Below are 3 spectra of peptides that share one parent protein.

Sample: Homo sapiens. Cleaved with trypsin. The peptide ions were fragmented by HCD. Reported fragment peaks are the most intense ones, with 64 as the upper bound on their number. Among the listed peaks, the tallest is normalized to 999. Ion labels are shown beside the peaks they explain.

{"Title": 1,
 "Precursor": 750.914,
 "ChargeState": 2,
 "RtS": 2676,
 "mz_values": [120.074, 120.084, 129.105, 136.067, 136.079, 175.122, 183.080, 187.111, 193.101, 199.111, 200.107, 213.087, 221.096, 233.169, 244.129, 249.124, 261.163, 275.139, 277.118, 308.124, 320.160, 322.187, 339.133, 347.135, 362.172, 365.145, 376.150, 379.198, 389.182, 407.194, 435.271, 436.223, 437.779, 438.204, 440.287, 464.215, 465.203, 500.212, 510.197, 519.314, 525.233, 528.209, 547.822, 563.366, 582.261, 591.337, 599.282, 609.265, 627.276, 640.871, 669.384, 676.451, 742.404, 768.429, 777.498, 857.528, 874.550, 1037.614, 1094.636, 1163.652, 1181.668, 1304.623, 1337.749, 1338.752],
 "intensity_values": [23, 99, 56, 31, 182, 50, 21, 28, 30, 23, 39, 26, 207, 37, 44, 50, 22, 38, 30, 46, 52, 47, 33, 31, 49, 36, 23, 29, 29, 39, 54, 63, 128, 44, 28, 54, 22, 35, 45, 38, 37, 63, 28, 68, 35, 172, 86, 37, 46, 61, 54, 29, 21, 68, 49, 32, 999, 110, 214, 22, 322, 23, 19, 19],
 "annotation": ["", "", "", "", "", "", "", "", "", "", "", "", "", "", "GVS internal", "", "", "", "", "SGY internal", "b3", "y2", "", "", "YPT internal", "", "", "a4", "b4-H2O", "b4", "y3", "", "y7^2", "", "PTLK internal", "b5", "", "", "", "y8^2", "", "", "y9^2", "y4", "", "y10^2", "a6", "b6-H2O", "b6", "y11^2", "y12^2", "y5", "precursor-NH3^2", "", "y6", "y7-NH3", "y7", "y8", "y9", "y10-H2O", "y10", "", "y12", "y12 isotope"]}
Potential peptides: {"YGVSGYPTLKIFR": 0.99}

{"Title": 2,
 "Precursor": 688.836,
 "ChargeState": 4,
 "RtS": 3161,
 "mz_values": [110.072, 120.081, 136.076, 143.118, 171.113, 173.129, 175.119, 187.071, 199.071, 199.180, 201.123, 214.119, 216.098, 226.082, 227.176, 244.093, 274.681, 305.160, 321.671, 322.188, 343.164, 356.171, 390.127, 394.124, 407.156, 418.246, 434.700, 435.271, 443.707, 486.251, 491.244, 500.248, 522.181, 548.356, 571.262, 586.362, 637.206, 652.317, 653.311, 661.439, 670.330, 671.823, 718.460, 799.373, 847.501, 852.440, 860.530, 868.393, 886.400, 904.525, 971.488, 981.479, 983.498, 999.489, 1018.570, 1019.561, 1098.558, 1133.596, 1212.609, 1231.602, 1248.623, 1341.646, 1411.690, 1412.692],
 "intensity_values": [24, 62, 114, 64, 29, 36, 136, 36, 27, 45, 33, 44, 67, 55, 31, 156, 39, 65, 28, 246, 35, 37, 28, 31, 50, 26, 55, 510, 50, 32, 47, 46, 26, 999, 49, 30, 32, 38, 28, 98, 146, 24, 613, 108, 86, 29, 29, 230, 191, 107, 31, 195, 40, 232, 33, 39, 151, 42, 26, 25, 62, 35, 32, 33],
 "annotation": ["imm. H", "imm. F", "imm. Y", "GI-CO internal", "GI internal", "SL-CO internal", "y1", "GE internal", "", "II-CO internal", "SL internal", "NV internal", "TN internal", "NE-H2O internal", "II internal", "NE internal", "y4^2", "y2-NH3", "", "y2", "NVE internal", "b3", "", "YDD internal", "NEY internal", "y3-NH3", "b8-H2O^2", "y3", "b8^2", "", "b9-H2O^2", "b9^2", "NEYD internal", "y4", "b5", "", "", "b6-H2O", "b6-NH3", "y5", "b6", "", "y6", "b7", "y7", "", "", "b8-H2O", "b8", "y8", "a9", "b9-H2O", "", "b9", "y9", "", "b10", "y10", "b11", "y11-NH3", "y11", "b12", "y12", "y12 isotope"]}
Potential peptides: {"FAHTNVESLVNEYDDNGEGIILFR": 0.99}

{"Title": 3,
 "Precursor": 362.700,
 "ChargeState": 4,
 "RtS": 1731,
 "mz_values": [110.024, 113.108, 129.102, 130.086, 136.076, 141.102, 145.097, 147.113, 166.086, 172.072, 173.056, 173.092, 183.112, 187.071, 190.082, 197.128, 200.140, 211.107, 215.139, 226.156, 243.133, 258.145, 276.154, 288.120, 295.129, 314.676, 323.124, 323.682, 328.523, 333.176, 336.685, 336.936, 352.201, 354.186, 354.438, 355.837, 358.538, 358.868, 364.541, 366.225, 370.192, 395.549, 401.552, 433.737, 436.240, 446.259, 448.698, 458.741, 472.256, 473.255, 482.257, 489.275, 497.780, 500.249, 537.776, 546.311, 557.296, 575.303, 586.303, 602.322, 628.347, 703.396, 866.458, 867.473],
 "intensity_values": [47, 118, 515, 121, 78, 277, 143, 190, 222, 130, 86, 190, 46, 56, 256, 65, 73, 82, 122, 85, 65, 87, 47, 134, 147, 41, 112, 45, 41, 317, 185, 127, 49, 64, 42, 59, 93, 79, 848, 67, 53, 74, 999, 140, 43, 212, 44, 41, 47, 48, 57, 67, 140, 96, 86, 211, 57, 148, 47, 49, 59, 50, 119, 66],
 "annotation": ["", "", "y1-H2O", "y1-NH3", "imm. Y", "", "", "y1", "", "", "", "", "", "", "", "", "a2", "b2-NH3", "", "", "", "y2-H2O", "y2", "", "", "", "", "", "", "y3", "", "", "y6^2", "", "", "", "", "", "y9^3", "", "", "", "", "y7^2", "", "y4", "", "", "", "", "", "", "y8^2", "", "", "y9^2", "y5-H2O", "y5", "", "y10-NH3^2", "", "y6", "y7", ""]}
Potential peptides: {"NLEPKYKELGEK": 0.99}

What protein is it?
Protein disulfide-isomerase A3 (PDIA3, P30101).

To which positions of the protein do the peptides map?
YGVSGYPTLKIFR (95-107), FAHTNVESLVNEYDDNGEGIILFR (184-207), NLEPKYKELGEK (411-422).

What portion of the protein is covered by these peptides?
The peptides cover 49 of the 505 residues, i.e. 10%.